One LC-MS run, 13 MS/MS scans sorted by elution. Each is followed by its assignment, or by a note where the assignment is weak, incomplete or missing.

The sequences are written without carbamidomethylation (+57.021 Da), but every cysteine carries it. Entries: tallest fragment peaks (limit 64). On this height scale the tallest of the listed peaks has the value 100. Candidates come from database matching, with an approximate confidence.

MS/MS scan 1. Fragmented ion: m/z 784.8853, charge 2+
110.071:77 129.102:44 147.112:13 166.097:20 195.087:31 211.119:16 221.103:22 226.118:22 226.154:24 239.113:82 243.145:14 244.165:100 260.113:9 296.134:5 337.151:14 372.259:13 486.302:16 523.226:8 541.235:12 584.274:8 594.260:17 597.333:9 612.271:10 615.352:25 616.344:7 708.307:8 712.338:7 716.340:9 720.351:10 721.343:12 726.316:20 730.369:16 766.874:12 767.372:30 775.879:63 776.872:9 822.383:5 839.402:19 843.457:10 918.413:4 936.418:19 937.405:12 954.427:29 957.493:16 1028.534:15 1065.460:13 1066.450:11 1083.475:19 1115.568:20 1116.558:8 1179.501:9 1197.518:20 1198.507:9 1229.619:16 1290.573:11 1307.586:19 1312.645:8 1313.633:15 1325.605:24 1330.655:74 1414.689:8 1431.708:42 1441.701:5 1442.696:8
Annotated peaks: 244.165: y2, 239.113: b2, 110.071: immonium H, 1330.655: y12, 775.879: parent-H2O++, 129.102: y1-H2O, 1431.708: y13, 954.427: b9, 615.352: y5, 1325.605: b12, 226.154: y2-H2O, 221.103: b2-H2O, 1115.568: y10, 726.316: b7, 1197.518: b11, 839.402: b8, 936.418: b9-H2O, 1083.475: b10, 1307.586: b12-H2O, 594.260: b6-H2O, 1229.619: y11, 211.119: a2, 957.493: y8, 730.369: y6, 486.302: y4, 1028.534: y9, 1313.633: y12-NH3, 243.145: int(NK), 1065.460: b10-H2O, 372.259: y3, 147.112: y1, 937.405: b9-NH3, 541.235: b5, 1066.450: b10-NH3, 612.271: b6, 843.457: y7, 1179.501: b11-H2O, 597.333: y5-H2O, 708.307: b7-H2O, 1312.645: y12-H2O, 584.274: a6, 1414.689: y13-NH3, 523.226: b5-H2O, 822.383: b8-NH3
Proposed peptide: HTTNSANLDENKPK
Certainty: very high

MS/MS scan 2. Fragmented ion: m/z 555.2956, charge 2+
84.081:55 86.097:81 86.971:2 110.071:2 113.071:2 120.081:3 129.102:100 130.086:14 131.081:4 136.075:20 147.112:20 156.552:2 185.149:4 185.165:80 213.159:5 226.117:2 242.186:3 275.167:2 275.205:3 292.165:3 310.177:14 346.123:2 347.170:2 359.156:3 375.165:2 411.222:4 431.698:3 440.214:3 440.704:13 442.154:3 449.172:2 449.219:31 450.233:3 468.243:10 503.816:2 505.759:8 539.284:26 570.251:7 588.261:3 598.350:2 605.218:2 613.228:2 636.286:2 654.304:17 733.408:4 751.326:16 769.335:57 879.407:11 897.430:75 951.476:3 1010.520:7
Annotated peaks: 129.102: y1-H2O, 86.097: immonium L/I, 185.165: a2, 897.430: y8, 769.335: y7, 84.081: immonium K-NH3, 449.219: y8++, 539.284: y5, 136.075: immonium Y, 147.112: y1, 654.304: y6, 751.326: y7-H2O, 310.177: y2, 130.086: y1-NH3, 440.704: y8-NH3++, 879.407: y8-H2O, 468.243: y4, 505.759: y9++, 1010.520: y9, 213.159: b2, 411.222: y3, 242.186: int(IK), 359.156: int(KDD), 440.214: y8-H2O++, 450.233: y4-H2O, 292.165: y2-H2O
Proposed peptide: VIKDDAGTYK
Certainty: very high

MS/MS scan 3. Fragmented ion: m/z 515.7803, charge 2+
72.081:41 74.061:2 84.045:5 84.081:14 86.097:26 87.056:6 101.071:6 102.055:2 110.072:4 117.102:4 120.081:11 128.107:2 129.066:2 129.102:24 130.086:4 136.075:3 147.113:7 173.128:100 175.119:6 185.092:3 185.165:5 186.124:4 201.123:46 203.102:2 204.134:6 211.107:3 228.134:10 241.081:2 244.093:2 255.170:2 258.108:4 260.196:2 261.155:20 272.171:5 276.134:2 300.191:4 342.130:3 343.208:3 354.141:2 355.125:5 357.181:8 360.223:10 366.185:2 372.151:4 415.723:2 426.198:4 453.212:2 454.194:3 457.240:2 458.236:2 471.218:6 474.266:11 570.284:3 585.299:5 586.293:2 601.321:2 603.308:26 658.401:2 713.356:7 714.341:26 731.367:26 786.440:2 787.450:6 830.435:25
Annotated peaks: 173.128: a2, 201.123: b2, 72.081: immonium V, 731.367: y7, 86.097: immonium L/I, 714.341: y7-NH3, 603.308: y6, 830.435: y8, 129.102: y1-H2O, 261.155: y3, 84.081: immonium K-NH3, 474.266: y5, 360.223: y4, 228.134: int(VQ), 357.181: y7-H2O++, 713.356: y7-H2O, 147.113: y1, 87.056: immonium N, 101.071: immonium Q, 471.218: int(VQEN), 204.134: y2, 585.299: y6-H2O, 84.045: immonium E-H2O, 130.086: y1-NH3, 372.151: int(QEN), 258.108: int(QE), 300.191: b3, 186.124: y2-H2O, 366.185: y7++, 102.055: immonium E, 244.093: int(EN), 415.723: y8++, 354.141: int(QEN-H2O), 457.240: y5-NH3
Proposed peptide: SLVQENVGGK
Certainty: very high

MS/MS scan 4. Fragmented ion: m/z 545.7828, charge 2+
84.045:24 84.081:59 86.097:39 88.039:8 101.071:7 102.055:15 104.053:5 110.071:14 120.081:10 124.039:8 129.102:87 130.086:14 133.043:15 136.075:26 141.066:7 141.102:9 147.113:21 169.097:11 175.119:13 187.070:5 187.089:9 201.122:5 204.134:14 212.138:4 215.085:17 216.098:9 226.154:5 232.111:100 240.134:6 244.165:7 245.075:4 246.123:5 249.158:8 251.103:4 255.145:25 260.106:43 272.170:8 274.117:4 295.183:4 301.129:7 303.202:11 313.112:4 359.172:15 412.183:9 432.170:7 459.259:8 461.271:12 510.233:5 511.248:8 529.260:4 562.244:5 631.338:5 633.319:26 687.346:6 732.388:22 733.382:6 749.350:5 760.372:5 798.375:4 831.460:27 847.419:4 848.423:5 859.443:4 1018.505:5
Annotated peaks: 232.111: a2, 129.102: y1-H2O, 84.081: immonium K-NH3, 260.106: b2, 831.460: y9, 633.319: y7, 732.388: y8, 147.113: y1, 359.172: b3, 133.043: a1, 204.134: y2, 130.086: y1-NH3, 461.271: y5, 303.202: y3, 88.039: immonium D
Proposed peptide: CVVVGDGTVGK
Certainty: very high

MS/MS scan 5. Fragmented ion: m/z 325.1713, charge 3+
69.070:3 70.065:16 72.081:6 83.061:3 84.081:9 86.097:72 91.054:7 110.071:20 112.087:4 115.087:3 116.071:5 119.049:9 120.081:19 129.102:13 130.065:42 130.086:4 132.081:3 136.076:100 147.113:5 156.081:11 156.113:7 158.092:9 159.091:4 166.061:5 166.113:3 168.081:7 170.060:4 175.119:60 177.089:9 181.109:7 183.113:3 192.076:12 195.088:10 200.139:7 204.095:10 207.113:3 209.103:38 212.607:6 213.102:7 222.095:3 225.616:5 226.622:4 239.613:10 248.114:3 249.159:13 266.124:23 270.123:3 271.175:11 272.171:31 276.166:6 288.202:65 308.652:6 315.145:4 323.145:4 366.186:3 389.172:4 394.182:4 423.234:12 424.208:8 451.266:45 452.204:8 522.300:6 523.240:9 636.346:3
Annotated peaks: 136.076: immonium Y, 86.097: immonium L/I, 288.202: y2, 175.119: y1, 451.266: y3, 209.103: b2, 266.124: b3, 110.071: immonium H, 271.175: y2-NH3, 195.088: int(HG), 523.240: b5, 158.092: y1-NH3, 424.208: a4, 452.204: b4, 181.109: a2, 522.300: y4, 315.145: int(GWA), 112.087: immonium R-NH3, 159.091: immonium W, 248.114: b3-H2O
Proposed peptide: AHGWAYIR
Certainty: very high

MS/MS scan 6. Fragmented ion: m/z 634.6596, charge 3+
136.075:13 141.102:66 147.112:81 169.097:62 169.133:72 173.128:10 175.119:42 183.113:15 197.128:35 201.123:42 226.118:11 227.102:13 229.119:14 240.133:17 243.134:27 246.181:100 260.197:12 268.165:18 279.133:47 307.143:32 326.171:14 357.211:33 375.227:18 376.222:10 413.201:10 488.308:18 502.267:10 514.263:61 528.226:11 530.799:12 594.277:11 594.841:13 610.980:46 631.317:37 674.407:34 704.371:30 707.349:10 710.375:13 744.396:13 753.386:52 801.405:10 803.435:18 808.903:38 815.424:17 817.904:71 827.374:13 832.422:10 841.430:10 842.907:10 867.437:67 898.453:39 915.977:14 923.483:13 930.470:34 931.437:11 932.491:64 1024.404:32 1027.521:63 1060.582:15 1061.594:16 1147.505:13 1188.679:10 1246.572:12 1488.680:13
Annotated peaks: 246.181: y2, 147.112: y1, 169.133: int(PV-CO), 817.904: y14++, 867.437: y15++, 141.102: a2, 932.491: y8, 169.097: b2, 753.386: y13++, 610.980: y16+++, 201.123: int(VE-CO), 808.903: y14-H2O++, 197.128: int(PV), 674.407: y6, 357.211: y3-H2O, 243.134: int(IE), 375.227: y3, 268.165: b3, 488.308: y4, 1061.594: y9 isotope, 1060.582: y9, 326.171: int(PVE), 229.119: int(VE), 915.977: y16++, 594.841: y10++, 530.799: y9++, 528.226: int(PVESD), 413.201: int(PVES), 1188.679: y10
Proposed peptide: APVESDDKKEESVIEVK
Certainty: very high

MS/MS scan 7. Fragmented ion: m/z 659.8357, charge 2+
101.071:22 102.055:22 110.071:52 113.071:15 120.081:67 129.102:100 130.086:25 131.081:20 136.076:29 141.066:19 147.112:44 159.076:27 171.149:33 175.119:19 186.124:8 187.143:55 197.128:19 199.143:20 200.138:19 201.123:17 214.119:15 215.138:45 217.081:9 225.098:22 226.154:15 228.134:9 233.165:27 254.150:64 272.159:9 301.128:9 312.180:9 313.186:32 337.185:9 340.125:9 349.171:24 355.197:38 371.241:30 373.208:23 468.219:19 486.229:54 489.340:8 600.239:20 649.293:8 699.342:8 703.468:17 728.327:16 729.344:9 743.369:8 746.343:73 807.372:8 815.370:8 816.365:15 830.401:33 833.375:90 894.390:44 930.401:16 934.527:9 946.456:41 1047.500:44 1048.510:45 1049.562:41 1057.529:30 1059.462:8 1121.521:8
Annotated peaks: 129.102: y1-H2O, 833.375: y7, 746.343: y6, 254.150: b3-H2O, 187.143: int(TL-CO), 486.229: y4, 110.071: immonium H, 1048.510: y9 isotope, 215.138: int(TL), 147.112: y1, 1047.500: y9, 946.456: y8, 355.197: b4-H2O, 1057.529: b10, 136.076: immonium Y, 159.076: b2, 130.086: y1-NH3, 349.171: y3, 373.208: b4, 225.098: int(HS), 131.081: a2, 600.239: int(PYHSD), 468.219: y4-H2O, 197.128: int(TL-H2O), 141.066: b2-H2O, 201.123: int(LS), 728.327: y6-H2O, 340.125: int(HSD), 301.128: int(YH), 272.159: b3, 815.370: y7-H2O, 649.293: y5
Proposed peptide: GTLTLSPYHSDK
Certainty: very high

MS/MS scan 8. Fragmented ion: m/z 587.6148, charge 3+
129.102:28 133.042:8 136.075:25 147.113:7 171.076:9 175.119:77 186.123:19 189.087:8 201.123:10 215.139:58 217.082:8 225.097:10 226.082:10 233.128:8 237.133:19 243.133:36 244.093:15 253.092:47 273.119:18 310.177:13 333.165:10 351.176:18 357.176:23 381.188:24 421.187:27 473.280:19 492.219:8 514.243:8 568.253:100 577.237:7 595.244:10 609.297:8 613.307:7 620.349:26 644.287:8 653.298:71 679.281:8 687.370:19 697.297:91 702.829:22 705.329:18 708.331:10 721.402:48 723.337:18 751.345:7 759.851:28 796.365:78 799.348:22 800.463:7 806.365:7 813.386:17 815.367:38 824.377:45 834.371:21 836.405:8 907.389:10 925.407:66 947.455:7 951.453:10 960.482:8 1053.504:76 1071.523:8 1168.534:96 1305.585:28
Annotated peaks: 568.253: y4, 1168.534: y9, 697.297: y5, 796.365: y6, 175.119: y1, 1053.504: y8, 653.298: y10++, 925.407: y7, 215.139: a2, 253.092: int(HD), 824.377: y13++, 815.367: y13-H2O++, 243.133: b2, 759.851: y12++, 1305.585: y10, 421.187: y3, 381.188: int(HDK), 357.176: b3, 702.829: y11++, 237.133: int(VH), 351.176: int(NVH), 273.119: y2-NH3, 244.093: int(EN), 907.389: y7-H2O, 708.331: b6, 226.082: int(EN-H2O), 225.097: int(HD-CO), 644.287: y10-H2O++, 679.281: y5-H2O, 751.345: y12-NH3++, 947.455: b8-H2O
Proposed peptide: IENVHDKEVEFMDR
Certainty: very high

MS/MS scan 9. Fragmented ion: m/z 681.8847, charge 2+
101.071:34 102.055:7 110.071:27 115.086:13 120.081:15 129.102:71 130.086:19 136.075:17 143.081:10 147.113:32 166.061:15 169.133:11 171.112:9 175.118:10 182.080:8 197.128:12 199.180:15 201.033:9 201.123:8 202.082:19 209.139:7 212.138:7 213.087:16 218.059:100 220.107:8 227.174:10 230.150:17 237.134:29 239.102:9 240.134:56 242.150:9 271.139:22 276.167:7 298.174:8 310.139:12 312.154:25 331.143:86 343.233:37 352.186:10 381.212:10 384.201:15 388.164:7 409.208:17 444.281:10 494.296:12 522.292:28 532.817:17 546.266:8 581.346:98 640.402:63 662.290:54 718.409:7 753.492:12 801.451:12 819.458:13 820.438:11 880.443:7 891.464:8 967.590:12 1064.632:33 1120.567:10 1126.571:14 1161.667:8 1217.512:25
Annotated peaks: 581.346: y11++, 129.102: y1-H2O, 640.402: y6, 343.233: y3, 1064.632: y10, 147.113: y1, 522.292: int(PPDVI), 312.154: int(PDV), 271.139: a3, 130.086: y1-NH3, 202.082: b2, 409.208: int(PPDV), 532.817: y10++, 753.492: y7, 494.296: int(PVTPV), 310.139: int(PPD), 444.281: y4, 298.174: int(PVT)
Proposed peptide: SNPPDVIPVTPVK
Certainty: very high

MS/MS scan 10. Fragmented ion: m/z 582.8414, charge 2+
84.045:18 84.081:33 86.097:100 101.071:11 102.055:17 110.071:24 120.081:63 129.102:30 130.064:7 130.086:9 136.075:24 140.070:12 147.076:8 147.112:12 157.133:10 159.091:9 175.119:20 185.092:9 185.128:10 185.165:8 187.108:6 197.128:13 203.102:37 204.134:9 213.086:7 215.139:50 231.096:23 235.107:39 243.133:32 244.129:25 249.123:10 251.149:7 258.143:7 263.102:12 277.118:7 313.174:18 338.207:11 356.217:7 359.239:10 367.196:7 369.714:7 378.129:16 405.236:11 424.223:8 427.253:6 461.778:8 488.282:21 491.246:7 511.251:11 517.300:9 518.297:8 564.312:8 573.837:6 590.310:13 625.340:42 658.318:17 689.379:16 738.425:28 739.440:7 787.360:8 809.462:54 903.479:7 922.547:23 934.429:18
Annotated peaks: 86.097: immonium L/I, 120.081: immonium F, 809.462: y7, 215.139: a2, 84.081: immonium K-NH3, 243.133: b2, 129.102: y1-H2O, 738.425: y6, 922.547: y8, 84.045: immonium E-H2O, 102.055: a1, 147.112: y1, 405.236: y7++, 338.207: b3-H2O, 130.086: y1-NH3, 461.778: y8++, 356.217: b3, 369.714: y6++, 573.837: parent-H2O++, 427.253: b4
Proposed peptide: ELLAVVM(ox)FVK
Certainty: moderate
Probable second peptide in the scan: DFDVVVSEQK [z=2] - 263.102: b2, 378.129: b3, 491.246: y4, 689.379: y6, 903.479: y8

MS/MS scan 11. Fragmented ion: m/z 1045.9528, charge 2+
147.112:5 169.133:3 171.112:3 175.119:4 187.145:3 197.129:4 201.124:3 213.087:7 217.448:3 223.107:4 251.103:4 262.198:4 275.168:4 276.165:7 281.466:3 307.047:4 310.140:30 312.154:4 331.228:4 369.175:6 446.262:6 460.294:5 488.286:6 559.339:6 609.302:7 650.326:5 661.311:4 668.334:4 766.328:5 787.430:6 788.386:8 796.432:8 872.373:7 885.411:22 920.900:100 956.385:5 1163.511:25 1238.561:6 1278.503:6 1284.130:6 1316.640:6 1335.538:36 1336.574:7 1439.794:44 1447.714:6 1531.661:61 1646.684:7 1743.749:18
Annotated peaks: 920.900: y16++, 1531.661: y13, 1335.538: y11, 310.140: int(PPD), 1163.511: y9, 885.411: y7, 1743.749: y15, 609.302: y5, 872.373: y15++, 213.087: int(PD), 276.165: y2, 1646.684: y14, 369.175: int(DPVG), 1278.503: y10, 766.328: y13++, 312.154: int(DPV), 175.119: y1, 223.107: a2, 197.129: int(PV), 251.103: b2, 169.133: int(PV-CO)
Proposed peptide: SYPPDPVGDYDFEGFETR
Certainty: very high

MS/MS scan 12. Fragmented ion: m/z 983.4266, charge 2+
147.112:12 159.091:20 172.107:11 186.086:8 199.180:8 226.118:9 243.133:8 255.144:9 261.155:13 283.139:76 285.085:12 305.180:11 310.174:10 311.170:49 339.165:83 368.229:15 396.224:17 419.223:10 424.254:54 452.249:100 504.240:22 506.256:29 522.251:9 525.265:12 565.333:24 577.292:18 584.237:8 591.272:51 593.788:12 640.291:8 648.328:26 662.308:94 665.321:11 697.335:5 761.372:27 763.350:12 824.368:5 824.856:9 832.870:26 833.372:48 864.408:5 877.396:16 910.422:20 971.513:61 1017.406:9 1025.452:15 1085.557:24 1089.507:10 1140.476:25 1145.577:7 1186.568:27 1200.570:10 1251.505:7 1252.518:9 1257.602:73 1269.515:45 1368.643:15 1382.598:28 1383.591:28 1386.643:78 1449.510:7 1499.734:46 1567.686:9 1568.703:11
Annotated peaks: 283.139: int(PGQ), 833.372: y16++ isotope, 1269.515: y12, 506.256: y5, 1383.591: y13 isotope, 1382.598: y13, 648.328: y7, 832.870: y16++, 1140.476: y11, 910.422: y9, 159.091: immonium W, 577.292: y6, 396.224: int(PGQI), 1025.452: y10, 763.350: y8, 147.112: y1, 525.265: int(PGQIE), 1568.703: y15 isotope, 305.180: y3, 419.223: y4, 1567.686: y15, 1252.518: y12-H2O isotope, 584.237: b5, 640.291: int(PGQIED), 1251.505: y12-H2O, 697.335: b6
Proposed peptide: WDPGQIEDDFDAASNSAK
Certainty: very high

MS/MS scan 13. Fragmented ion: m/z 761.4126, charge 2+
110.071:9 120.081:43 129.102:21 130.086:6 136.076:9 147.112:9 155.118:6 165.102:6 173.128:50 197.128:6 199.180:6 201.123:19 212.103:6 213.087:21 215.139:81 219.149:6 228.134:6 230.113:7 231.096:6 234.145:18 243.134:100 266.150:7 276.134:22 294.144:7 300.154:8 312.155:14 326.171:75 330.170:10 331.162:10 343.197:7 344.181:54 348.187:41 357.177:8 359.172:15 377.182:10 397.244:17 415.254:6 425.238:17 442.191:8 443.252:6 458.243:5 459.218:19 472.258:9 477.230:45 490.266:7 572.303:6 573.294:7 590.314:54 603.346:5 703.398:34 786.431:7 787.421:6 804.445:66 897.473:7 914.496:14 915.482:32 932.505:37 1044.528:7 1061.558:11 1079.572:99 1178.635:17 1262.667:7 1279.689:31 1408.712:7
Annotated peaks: 243.134: b2, 1079.572: y9, 215.139: a2, 326.171: b3-H2O, 804.445: y7, 590.314: b5, 344.181: b3, 173.128: int(TV-CO), 477.230: y4, 120.081: immonium F, 348.187: y3, 932.505: b8, 703.398: y6, 915.482: b8-NH3, 1279.689: y11, 276.134: int(FQ), 213.087: int(ET-H2O), 129.102: y1-H2O, 201.123: int(TV), 459.218: y4-H2O, 234.145: y2, 425.238: b4-H2O, 1178.635: y10, 359.172: int(FQT-H2O), 914.496: b8-H2O, 1061.558: y9-H2O, 331.162: y3-NH3, 377.182: int(FQT), 147.112: y1, 357.177: int(LEN), 490.266: int(FQTL), 343.197: y6-H2O++, 786.431: y7-H2O, 230.113: int(QT), 1262.667: y11-NH3, 231.096: int(ET), 787.421: y7-NH3, 415.254: a4, 130.086: y1-NH3, 572.303: b5-H2O, 212.103: int(QT-H2O), 443.252: b4, 458.243: y8-NH3++
Proposed peptide: IETVFQTLLENSK
Certainty: very high

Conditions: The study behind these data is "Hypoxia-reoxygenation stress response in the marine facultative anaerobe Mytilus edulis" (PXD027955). Organism of origin: Mytilus edulis. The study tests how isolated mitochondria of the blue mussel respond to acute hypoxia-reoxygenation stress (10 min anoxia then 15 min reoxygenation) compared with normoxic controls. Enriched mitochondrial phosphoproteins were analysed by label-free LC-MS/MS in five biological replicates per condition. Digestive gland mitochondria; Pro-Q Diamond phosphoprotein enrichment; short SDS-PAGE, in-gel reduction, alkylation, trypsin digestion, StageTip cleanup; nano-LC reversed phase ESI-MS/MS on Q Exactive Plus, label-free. Sample conditions: material: digestive gland mitochondria; extract: phosphoprotein enrichment; treatment: hypoxia-reoxygenation (10 min anoxia, 15 min reoxygenation). Digestion: trypsin.